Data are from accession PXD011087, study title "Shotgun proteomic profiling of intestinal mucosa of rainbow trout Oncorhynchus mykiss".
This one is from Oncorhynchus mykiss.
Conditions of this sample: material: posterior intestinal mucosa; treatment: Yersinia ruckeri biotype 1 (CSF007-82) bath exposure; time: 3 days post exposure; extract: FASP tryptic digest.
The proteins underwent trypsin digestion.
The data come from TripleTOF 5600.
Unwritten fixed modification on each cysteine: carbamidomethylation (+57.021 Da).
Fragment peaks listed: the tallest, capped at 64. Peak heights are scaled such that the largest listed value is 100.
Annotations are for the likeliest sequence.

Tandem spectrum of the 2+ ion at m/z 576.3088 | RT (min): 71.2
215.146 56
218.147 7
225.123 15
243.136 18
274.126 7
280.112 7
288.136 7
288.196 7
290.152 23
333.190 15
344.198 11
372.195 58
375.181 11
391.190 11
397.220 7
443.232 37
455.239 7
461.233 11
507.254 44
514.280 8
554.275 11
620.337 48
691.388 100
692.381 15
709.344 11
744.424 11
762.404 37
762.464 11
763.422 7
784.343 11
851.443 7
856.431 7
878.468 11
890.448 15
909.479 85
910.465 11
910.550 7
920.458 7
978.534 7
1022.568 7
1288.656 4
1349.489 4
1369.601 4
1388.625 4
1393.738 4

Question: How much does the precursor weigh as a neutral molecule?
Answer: Take the m/z, subtract 1.00728, multiply what remains by 2, and you get 1150.603 Da.

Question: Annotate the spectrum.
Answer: 225.12 (b2-H2O); 243.14 (b2); 333.19 (y2); 372.20 (b3-H2O); 443.23 (b4-H2O); 455.24 (y8²⁺); 461.23 (b4); 507.25 (y4); 620.34 (y5); 691.39 (y6); 762.40 (y7); 909.48 (y8); 1022.57 (y9)

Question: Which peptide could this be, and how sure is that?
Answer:
- ELFAALSSWK (0.99)

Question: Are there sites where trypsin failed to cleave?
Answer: None were missed.

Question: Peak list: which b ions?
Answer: b2 and b4.